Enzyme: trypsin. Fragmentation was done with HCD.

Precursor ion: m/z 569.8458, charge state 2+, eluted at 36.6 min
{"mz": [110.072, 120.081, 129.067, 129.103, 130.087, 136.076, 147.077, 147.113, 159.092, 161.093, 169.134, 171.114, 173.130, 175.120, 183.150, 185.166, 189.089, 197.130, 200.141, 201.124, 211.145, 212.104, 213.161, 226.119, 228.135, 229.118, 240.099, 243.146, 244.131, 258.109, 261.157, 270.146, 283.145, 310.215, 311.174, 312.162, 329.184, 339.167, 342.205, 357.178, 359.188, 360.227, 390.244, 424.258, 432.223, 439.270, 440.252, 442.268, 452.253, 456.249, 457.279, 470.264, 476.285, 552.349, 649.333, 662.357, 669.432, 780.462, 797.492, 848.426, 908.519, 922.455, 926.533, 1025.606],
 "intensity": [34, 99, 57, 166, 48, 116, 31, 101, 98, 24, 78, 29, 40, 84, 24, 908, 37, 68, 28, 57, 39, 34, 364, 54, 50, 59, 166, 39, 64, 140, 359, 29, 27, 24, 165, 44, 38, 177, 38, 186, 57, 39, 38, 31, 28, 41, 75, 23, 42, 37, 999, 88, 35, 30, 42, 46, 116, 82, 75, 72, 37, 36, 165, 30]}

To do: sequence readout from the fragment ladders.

Precursor m/z 569.8458, charge 2+, neutral mass 1137.677 Da.

The y-ion series, read from the C-terminus, with a start of 19.018 (water plus a proton):
y1 147.113: +128.095 = K
y2 261.157: +114.044 = N
y3 360.227: +99.070 = V
y4 457.279: +97.052 = P
y6 669.432: +212.153 = possibly L/I + V (order not shown)
y7 797.492: +128.060 = Q
y8 926.533: +129.041 = E
y9 1025.606: +99.073 = V
Beyond the last y ion, up to the whole peptide (MH+): 113.08 = L/I

The b-ion series, read from the N-terminus, with a start of 1.007 (one proton):
b2 213.161: +212.154 = possibly L/I + V (order not shown)
b3 342.205: +129.044 = E
b4 470.264: +128.059 = Q

From these steps alone: LVEQ<212.153>PVNK. L is written for L/I.

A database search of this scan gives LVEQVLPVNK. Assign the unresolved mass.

VL weighs 212.152, for the gap of 212.153.
Total: 1137.676 Da calculated, 1137.677 Da from the precursor.

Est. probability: 0.99
Ions assigned: 457.279: y4, 185.166: a2, 213.161: b2, 261.157: y2, 357.178: VEQ internal, 339.167: VEQ-H2O internal, 240.099: EQ-H2O internal, 129.103: y1-H2O, 926.533: y8, 311.174: PVN internal, 258.109: EQ internal, 669.432: y6, 147.113: y1, 470.264: b4, 780.462: y7-NH3, 169.134: PV-CO internal, 797.492: y7, 440.252: y4-NH3, 197.130: PV internal, 244.131: y2-NH3, 229.118: VE internal, 201.124: VE-CO internal, 228.135: QV internal, 130.087: y1-NH3, 452.253: b4-H2O, 439.270: y4-H2O, 211.145: LP internal, 243.146: y2-H2O, 360.227: y3, 342.205: b3, 456.249: VEQV internal, 908.519: y8-H2O, 424.258: LPVN internal, 1025.606: y9, 200.141: QV-CO internal, 183.150: LP-CO internal, 310.215: VLP internal, 442.268: a4